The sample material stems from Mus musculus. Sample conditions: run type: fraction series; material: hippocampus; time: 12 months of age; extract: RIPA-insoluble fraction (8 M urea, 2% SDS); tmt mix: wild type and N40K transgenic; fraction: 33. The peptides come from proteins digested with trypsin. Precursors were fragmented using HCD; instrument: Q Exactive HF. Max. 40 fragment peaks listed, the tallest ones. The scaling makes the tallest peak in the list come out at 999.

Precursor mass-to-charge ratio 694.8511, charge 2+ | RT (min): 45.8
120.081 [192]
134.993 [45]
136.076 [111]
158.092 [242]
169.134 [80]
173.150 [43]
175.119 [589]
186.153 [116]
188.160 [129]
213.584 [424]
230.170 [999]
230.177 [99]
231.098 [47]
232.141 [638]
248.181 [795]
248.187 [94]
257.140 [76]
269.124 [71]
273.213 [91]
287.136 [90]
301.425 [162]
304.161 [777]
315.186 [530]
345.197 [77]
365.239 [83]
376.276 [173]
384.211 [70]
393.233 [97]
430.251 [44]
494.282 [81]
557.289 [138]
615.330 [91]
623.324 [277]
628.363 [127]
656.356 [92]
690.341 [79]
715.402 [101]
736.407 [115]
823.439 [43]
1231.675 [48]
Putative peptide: (tmt)-YTEISFDER
Certainty: 99%
Chemical formula: C59[13C]4H94N13[15N]O21; Cleavages seen: 7 of 8; Taxon: Mus musculus; Order not fixed by the main ion series: F6-D7
What each peak is:
120.081 Imm-F
136.076 Imm-Y
158.092 y1-NH3
175.119 y1
230.170 whole tag
287.136 y2-NH3
304.161 y2
365.239 a1
393.233 b1
494.282 b2
623.324 b3
736.407 b4
823.439 b5